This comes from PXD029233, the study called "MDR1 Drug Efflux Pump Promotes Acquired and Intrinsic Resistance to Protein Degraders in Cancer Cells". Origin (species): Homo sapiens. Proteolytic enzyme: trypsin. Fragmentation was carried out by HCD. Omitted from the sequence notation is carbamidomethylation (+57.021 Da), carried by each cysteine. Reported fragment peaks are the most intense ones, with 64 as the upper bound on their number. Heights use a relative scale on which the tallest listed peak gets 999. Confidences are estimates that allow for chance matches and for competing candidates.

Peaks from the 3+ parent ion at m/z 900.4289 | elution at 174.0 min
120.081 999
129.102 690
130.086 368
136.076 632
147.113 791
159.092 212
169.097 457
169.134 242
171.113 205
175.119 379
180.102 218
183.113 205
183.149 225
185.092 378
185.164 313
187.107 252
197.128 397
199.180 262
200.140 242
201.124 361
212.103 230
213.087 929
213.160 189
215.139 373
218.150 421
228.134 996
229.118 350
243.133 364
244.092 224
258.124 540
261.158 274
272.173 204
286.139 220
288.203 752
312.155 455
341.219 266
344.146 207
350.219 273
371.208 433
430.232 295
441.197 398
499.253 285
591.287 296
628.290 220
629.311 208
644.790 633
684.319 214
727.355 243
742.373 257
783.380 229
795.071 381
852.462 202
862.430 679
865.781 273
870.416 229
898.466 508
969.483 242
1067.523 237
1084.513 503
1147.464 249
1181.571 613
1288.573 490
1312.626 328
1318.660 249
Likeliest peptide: LEGDLTGPSVDVEVP[Oxidation]DVELECPDAK
Certainty: 35%
Peak assignments:
129.102: y1-H2O
130.086: y1-NH3
147.113: y1
200.140: y2-H2O
201.124: y2-NH3
215.139: a2
218.150: y2
243.133: b2
286.139: internal GDL
344.146: internal DVE
430.232: y4
629.311: b6
644.790: y11^2
783.380: b8
870.416: b9
969.483: b10
1084.513: b11
1288.573: y11
1312.626: b13